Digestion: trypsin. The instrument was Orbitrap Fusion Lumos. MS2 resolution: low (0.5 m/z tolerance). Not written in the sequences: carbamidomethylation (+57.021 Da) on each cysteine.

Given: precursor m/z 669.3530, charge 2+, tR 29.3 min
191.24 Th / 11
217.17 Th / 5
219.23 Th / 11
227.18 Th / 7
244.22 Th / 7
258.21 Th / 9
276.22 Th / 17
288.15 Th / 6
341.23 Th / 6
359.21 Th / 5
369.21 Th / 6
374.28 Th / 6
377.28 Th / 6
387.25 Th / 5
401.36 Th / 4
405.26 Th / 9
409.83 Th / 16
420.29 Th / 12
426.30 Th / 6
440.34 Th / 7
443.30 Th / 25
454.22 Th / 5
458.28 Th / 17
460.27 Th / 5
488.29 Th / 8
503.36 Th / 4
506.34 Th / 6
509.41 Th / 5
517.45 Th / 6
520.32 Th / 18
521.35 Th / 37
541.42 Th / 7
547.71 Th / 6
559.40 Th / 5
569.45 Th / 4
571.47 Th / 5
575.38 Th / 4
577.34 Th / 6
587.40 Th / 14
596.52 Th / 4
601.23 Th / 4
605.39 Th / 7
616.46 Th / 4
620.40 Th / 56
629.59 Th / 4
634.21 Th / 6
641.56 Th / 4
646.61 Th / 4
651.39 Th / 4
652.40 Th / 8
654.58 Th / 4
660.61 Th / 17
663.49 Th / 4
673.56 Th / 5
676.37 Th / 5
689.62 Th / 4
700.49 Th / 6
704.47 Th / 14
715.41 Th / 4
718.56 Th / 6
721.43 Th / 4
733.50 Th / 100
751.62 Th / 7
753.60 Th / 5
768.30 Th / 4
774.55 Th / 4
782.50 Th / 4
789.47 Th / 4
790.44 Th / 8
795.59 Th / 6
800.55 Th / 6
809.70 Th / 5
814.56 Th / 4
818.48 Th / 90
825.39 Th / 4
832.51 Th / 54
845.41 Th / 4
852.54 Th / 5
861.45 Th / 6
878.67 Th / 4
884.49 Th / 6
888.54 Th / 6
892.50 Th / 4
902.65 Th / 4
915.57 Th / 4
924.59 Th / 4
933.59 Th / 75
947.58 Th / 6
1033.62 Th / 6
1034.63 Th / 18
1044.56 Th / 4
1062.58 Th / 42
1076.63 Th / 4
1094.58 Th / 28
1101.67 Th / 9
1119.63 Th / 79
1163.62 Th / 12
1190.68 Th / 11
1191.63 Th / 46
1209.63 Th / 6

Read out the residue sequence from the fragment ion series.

Precursor record: m/z 669.3530 | charge 2+ | neutral mass 1336.691 Da.

y series read C-terminus first; origin at water plus a proton (19.018):
y ion 420.29: +401.27 = a stretch of undetermined residues
y ion 521.35: +101.06 = T
y ion 620.40: +99.05 = V
y ion 733.50: +113.10 = L/I
y ion 832.51: +99.01 = V
y ion 933.59: +101.08 = T
y ion 1062.58: +128.99 = E
y ion 1119.63: +57.05 = G
y ion 1190.68: +71.05 = A
MH+ - last y ion: 147.02 = F

b series | from N-terminus | start H+ (1.007):
b2 219.23: +218.22 = perhaps A + F, or A + M(+15.99), or M + S (order unknown)
b ion 405.26: +186.03 = perhaps W, or A + D, or E + G, or S + V (order unknown)
b ion 506.34: +101.08 = T
b ion 605.39: +99.05 = V
b ion 718.56: +113.17 = L/I
b ion 1163.62: +445.06 = a stretch of undetermined residues
Between the last b ion and the whole peptide (MH+ - H2O): 156.07 = R

b 1163.62 plus y 420.29 differs from the neutral mass plus two protons by 245.20 = perhaps M + N (order unknown)

What the steps support is FAGETVLVT<gap 245.20>R; they leave the rest open. Each L may be isoleucine.

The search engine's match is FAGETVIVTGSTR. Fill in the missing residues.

Gap 245.20 -> GST (245.101)
Whole peptide: calculated 1336.699 Da, measured 1336.691.

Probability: 0.90
Annotation:
- 191.24: a2
- 219.23: b2
- 258.21: b3-H2O or y2-H2O
- 276.22: y2 or b3
- 377.28: a4
- 387.25: b4-H2O
- 405.26: b4
- 420.29: y4
- 458.28: y9-H2O^2
- 488.29: b5-H2O
- 503.36: y5-H2O
- 506.34: b5
- 521.35: y5
- 577.34: a6
- 605.39: b6
- 620.40: y6
- 660.61: precursor-H2O^2
- 700.49: b7-H2O
- 715.41: y7-H2O
- 718.56: b7
- 733.50: y7
- 789.47: a8
- 814.56: y8-H2O
- 832.51: y8
- 915.57: y9-H2O
- 933.59: y9
- 947.58: a10
- 1034.63: a11
- 1062.58: y10
- 1101.67: y11-H2O
- 1119.63: y11
- 1163.62: b12
- 1190.68: y12